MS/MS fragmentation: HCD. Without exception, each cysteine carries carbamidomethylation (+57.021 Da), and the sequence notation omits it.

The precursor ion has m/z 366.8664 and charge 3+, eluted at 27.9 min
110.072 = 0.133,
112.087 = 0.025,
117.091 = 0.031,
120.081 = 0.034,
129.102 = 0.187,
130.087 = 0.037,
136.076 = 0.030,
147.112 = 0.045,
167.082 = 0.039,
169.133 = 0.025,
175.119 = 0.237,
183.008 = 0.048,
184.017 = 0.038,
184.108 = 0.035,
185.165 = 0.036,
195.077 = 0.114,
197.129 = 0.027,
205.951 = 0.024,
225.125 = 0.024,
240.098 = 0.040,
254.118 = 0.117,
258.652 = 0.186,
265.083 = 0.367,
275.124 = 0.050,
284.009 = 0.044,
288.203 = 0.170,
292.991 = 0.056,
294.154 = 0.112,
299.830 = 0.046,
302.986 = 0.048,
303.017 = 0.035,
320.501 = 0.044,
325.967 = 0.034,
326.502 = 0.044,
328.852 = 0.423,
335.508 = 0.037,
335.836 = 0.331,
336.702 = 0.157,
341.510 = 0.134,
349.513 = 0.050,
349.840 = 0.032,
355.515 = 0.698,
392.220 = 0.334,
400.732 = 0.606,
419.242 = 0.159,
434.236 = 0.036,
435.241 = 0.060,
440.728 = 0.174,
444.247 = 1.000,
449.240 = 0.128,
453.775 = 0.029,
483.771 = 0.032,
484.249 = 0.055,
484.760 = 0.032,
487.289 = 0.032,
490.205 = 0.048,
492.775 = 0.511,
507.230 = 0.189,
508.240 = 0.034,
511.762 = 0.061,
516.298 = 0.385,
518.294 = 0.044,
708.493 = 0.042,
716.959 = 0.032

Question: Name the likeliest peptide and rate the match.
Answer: NPSQRPMLR
Confidence in the match: confident
Other candidates: none close

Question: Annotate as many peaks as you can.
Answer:
Imm-R-NH3: 112.087
y1: 175.119
a2: 184.108
b2-NH3: 195.077
y4^2: 258.652
y2: 288.203
y8^3: 328.852
y5^2: 336.702
y6-NH3^2: 392.220
y6^2: 400.732
y3: 419.242
y7-H2O^2: 435.241
y7^2: 444.247
y8-H2O^2: 483.771
y8^2: 492.775
y4: 516.298